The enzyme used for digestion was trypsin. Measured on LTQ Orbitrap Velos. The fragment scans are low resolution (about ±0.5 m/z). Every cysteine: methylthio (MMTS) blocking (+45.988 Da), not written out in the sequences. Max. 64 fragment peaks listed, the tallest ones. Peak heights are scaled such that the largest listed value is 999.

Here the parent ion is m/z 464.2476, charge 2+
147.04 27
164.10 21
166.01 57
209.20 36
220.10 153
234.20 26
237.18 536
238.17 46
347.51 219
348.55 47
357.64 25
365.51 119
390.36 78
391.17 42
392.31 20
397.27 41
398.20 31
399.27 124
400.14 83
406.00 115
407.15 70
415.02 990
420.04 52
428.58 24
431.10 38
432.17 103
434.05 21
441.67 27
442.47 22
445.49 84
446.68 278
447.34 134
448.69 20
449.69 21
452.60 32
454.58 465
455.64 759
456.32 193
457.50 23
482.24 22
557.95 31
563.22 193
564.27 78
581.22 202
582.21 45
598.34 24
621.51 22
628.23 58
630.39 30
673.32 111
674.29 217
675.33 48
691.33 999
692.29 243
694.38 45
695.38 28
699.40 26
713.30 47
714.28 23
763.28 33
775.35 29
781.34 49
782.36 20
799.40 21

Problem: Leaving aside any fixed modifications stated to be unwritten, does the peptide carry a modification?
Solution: No, nothing to report.

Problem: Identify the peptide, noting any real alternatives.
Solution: {"VHQTDLSK": 0.99}

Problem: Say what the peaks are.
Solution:
147.04  y1
209.20  a2
234.20  y2
237.18  b2
415.02  y7^2+
455.64  p-18^2+
563.22  y5 or b5-18
581.22  b5
582.21  b5 isotope
673.32  y6-18
674.29  y6-17
675.33  y6-17 isotope
691.33  y6
692.29  y6 isotope
694.38  b6
763.28  b7-18
781.34  b7
782.36  b7 isotope

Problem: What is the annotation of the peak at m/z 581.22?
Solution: Peak at m/z 581.22, assigned b5: the first 5 residues (VHQTD), charge 1+.

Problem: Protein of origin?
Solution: Sepiapterin reductase (BEMITA_LOCUS7592, A0A9P0F244), residues 68 to 75.

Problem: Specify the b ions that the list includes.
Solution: b2, b5, b6 and b7.

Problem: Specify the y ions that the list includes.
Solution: y1, y2, y6 and y7.